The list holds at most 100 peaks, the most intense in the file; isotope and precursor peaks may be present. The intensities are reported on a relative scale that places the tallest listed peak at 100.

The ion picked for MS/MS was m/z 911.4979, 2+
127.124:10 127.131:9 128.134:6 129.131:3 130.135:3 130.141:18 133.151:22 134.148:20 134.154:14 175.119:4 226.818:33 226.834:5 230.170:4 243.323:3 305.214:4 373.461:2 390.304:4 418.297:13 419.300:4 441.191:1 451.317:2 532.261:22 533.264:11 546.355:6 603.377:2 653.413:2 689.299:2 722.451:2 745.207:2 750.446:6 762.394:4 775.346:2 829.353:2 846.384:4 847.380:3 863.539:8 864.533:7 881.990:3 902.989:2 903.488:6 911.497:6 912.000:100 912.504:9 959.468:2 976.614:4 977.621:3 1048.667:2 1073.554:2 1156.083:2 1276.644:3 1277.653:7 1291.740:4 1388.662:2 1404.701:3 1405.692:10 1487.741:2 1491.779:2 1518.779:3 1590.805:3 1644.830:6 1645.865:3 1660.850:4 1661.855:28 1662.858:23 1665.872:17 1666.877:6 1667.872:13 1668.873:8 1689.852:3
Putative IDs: {"(tmtpro)-LQGFIIAQDYGHR": "99%"}
Mods: a TMTpro tag on the N-terminus; Chemical formula: C77[13C]7H129N21[15N]2O22; Theoretical neutral mass: 1820.9858 Da; Intensity explained: 39%; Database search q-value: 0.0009; Precursor neutral mass: 1820.981 Da; Residues the ladder does not order: Q8-D9, Y10-H12
Peak identities:
reporter	133.151
y4	532.261
reporter	134.148
reporter	130.141
reporter	134.154
b1	418.297
y4+i	533.264
reporter	127.124
reporter	127.131
reporter	128.134
parent^2	911.497
b4	750.446
b2	546.355
cleaved tag	305.214
y7	846.384
a1	390.304
y1	175.119
b6	976.614
b1+i	419.300
reporter	129.131
y12	1404.701
y7+i	847.380
y11	1276.644
reporter	130.135
b6+i	977.621
parent-NH3^2	902.989
b3	603.377
y6	775.346
y8	959.468
y7-NH3	829.353
a4	722.451

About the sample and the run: Enzyme: trypsin. The instrument was Orbitrap Fusion Lumos.